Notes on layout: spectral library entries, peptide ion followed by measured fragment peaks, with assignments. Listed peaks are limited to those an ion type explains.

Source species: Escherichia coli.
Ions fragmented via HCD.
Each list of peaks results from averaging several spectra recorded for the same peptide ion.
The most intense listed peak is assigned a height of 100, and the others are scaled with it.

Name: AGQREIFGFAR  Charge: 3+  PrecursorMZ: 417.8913
101.072	10	a2
120.081	100	F immonium
158.093	11	y1-NH3
175.120	49	y1
246.156	20	y2
450.247	49	y4
542.269	21	b5
590.817	20	y10 2+
597.316	28	y5
627.365	15	a6
655.354	13	b6
P(correct): 0.99

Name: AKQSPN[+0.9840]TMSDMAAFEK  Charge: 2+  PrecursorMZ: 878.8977
129.103	100	y1-H2O
147.114	28	y1
200.141	42	b2
276.155	15	y2
310.185	14	b3-H2O
328.200	36	b3
415.233	30	b4
423.227	21	y3
494.255	15	y4
671.787	15	y12 2+
843.384	17	y15 2+
869.909	18	precursor-H2O 2+
898.386	16	y8
1342.589	76	y12
1429.617	52	y13
1540.630	13	y14-NH3
P(correct): 0.99